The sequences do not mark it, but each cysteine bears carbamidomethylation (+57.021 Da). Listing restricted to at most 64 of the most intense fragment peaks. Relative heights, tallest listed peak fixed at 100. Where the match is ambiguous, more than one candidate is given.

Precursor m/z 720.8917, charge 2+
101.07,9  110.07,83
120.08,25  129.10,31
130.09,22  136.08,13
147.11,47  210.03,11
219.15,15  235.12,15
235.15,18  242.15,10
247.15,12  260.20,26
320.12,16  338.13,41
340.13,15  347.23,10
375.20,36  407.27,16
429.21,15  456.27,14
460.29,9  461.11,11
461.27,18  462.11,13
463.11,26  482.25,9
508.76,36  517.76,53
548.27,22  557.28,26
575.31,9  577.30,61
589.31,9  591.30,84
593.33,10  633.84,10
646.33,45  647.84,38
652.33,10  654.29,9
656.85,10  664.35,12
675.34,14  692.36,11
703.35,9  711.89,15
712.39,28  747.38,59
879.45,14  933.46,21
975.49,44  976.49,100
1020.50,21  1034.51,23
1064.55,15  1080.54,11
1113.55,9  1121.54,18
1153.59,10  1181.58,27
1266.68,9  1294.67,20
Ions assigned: 147.11 [y1 +K], 260.20 [y2 +L], 407.27 [y3 +F], 664.35 [y11++], 456.27 [b3 +IWR], 593.33 [b4 +H], 482.25 [b8++], 1034.51 [b9 +A], 517.76 [b9++], 1181.58 [b10 +F], 591.30 [b10++], 1294.67 [b11 +L], 647.84 [b11++], 129.10 [y1-H2O], 130.09 [y1-NH3], 460.29 [y4-H2O], 461.27 [y4-NH3], 508.76 [b9-H2O++], 1153.59 [a10], 1266.68 [a11], 711.89 [p-H2O++], 712.39 [p-NH3++], 110.07 [imm H], 120.08 [imm F]
Sequence: IWRHEGPSAFLK, near certain
Elemental formula: C68H101N19O16; Theoretical neutral mass: 1439.7674 Da; Precursor mass error: +1.0 ppm; Matched intensity: 44%; Protein match: Mitochondrial glutamate carrier 1 (Slc25a22, Q9D6M3); Position in protein: 275-286; Precursor neutral mass: 1439.769 Da

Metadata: This one is from Mus musculus. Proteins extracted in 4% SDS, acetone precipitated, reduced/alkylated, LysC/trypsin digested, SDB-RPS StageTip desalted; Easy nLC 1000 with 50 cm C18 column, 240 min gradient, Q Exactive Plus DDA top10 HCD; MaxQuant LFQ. Recorded for this sample: material: primary hepatocytes; genotype: liver-specific Cluh knockout. The digestion used trypsin. Fragmentation mode: HCD.